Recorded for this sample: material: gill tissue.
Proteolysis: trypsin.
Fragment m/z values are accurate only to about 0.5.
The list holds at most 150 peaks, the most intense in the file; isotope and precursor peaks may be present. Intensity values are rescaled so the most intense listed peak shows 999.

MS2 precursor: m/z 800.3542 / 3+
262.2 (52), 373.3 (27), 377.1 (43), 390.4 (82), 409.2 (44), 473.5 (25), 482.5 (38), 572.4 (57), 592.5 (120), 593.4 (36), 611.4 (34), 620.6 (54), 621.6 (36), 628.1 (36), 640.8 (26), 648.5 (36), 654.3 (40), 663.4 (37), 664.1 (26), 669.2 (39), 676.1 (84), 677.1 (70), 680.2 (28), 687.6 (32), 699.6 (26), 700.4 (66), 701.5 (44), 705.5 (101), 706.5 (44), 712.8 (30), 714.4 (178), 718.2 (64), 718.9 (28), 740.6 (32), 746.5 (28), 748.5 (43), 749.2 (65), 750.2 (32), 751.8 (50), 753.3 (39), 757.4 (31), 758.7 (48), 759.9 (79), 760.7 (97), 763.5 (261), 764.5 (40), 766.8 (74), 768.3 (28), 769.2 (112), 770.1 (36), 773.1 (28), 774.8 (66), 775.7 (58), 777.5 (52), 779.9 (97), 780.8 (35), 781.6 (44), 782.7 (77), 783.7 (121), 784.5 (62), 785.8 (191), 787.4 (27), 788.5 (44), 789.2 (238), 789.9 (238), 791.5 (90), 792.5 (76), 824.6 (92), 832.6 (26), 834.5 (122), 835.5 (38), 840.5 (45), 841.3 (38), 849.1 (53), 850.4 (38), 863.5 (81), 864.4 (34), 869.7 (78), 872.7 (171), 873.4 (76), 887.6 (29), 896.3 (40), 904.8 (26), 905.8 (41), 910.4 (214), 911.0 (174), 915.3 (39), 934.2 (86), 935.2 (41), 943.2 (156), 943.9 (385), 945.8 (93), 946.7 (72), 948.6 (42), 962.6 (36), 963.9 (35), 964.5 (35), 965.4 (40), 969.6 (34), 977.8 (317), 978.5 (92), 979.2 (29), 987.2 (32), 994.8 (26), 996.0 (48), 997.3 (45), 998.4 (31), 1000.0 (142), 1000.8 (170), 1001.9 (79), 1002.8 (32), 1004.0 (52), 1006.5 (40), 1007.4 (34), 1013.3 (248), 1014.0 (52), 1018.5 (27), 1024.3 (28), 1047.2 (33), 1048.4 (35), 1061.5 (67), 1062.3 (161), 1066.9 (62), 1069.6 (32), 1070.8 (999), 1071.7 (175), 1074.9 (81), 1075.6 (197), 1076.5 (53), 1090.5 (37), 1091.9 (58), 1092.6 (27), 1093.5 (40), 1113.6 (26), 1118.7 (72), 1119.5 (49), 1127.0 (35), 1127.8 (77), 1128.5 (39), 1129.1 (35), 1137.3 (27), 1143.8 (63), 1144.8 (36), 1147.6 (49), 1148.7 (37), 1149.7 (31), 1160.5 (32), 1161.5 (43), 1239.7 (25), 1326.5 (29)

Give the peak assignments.
262.2 = y2 +DK; 409.2 = y3 +F; 863.5 = y6 +YQY; 964.5 = y7 +T; 943.9 = y14^2+; 1074.9 = y16^2+ +FD; 1160.5 = b9; 769.2 = b12^2+ +M[+15.9949]QT; 864.4 = y6 isotope

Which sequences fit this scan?
YSFDDKQYLM[+15.9949]QTYQYFDK (0.99)

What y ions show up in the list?
y2, y3, y6, y7, y14 and y16.